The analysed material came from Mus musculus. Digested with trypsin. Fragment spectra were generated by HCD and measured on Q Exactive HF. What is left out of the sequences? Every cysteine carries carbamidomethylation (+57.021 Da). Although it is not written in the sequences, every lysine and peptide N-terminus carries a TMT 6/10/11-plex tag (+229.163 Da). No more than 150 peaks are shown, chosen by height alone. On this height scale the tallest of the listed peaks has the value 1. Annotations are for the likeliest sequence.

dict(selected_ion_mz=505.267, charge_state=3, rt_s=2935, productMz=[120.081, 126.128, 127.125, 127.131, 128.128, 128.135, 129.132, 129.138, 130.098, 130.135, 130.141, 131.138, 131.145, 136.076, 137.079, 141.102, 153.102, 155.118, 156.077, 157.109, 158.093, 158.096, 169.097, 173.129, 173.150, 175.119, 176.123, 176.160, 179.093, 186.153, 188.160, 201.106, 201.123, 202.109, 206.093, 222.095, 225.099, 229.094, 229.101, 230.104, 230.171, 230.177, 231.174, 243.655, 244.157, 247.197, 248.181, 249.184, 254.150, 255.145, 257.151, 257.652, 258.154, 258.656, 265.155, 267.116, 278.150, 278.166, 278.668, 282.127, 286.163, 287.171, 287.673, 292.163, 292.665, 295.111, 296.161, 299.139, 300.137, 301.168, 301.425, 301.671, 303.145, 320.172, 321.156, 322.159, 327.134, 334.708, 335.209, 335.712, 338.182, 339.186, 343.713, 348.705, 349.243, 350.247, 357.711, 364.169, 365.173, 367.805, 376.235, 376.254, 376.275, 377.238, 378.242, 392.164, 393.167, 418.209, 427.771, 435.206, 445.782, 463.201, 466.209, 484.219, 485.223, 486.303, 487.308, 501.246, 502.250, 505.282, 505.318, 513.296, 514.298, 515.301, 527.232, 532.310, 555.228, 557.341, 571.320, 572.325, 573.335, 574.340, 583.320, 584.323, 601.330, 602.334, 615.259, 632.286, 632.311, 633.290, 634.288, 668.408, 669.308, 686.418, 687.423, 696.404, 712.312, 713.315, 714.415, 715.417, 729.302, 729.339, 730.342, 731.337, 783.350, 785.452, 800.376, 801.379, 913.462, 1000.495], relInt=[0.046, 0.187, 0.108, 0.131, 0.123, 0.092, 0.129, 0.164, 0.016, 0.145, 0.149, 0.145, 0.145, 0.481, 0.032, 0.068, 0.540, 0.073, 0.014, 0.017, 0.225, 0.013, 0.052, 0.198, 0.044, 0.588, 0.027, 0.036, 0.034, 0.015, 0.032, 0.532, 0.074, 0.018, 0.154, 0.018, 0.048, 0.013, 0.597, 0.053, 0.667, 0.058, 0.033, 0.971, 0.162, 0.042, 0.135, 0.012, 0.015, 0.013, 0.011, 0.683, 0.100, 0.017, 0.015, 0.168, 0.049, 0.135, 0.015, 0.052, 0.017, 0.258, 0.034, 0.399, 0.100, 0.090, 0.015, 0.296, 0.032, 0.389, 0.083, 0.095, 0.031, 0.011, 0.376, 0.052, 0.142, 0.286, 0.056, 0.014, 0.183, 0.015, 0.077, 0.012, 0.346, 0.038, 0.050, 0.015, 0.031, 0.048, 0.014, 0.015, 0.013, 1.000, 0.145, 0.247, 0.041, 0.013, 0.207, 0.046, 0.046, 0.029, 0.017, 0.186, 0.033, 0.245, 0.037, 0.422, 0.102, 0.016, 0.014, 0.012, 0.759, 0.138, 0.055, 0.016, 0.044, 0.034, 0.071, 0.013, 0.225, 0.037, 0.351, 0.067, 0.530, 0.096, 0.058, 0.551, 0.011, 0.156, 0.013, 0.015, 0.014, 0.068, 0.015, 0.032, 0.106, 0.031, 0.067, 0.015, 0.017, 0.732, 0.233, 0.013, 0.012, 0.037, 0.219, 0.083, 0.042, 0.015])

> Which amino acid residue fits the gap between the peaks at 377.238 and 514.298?
The residue matching the gap of 137.060 is histidine (H), residue mass 137.059.

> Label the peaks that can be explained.
175.119 -> y1 +R; 338.182 -> y2 +Y; 501.246 -> y3 +Y; 632.286 -> y4 +M; 729.339 -> y5 +P; 365.173 -> y5^2; 800.376 -> y6 +A; 913.462 -> y7 +L; 1000.495 -> y8 +S; 377.238 -> b1 +F; 514.298 -> b2 +H; 257.652 -> b2^2; 601.330 -> b3 +S; 301.168 -> b3^2; 714.415 -> b4 +L; 357.711 -> b4^2; 785.452 -> b5 +A; 157.109 -> y1-H2O; 158.093 -> y1-NH3; 320.172 -> y2-H2O; 321.156 -> y2-NH3; 484.219 -> y3-NH3; 615.259 -> y4-NH3; 712.312 -> y5-NH3; 783.350 -> y6-NH3; 583.320 -> b3-H2O; 292.163 -> b3-H2O^2; 696.404 -> b4-H2O; 348.705 -> b4-H2O^2; 349.243 -> a1; 486.303 -> a2; 573.335 -> a3; 686.418 -> a4; 141.102 -> internal AP-CO; 169.097 -> internal AP; 173.129 -> internal SL-CO; 201.106 -> internal PM-CO; 201.123 -> internal SL; 225.099 -> internal HS; 229.101 -> internal PM; 267.116 -> internal MY-CO; 295.111 -> internal MY; 299.139 -> internal YY-CO; 300.137 -> internal APM; 327.134 -> internal YY; 392.164 -> internal PMY; 463.201 -> internal APMY; 555.228 -> internal PMYY; 120.081 -> Imm-F; 136.076 -> Imm-Y; 230.171 -> intact tag; 126.128 -> reporter ion; 127.125 -> reporter ion; 127.131 -> reporter ion; 128.128 -> reporter ion; 128.135 -> reporter ion; 129.132 -> reporter ion; 129.138 -> reporter ion; 130.135 -> reporter ion; 130.141 -> reporter ion; 131.138 -> reporter ion; 131.145 -> reporter ion; 137.079 -> Imm-Y M+1; 176.123 -> y1 M+1; 202.109 -> internal PM-CO M+1; 230.104 -> internal PM M+1; 231.174 -> intact tag M+1; 258.154 -> b2^2 M+1; 258.656 -> b2^2 M+2; 292.665 -> b3-H2O^2 M+1; 301.671 -> b3^2 M+1; 322.159 -> y2-NH3 M+1; 339.186 -> y2 M+1; 350.247 -> a1 M+1; 378.242 -> b1 M+1; 393.167 -> internal PMY M+1; 485.223 -> y3-NH3 M+1; 487.308 -> a2 M+1; 502.250 -> y3 M+1; 515.301 -> b2 M+1; 574.340 -> a3 M+1; 584.323 -> b3-H2O M+1; 602.334 -> b3 M+1; 633.290 -> y4 M+1; 634.288 -> y4 M+2; 687.423 -> a4 M+1; 713.315 -> y5-NH3 M+1; 715.417 -> b4 M+1; 730.342 -> y5 M+1; 801.379 -> y6 M+1

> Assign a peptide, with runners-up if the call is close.
FHSLAPMYYR (confidence 99%)

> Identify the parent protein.
Ras-related protein Rab-31 (Rab31, Q921E2), residues 68 to 77.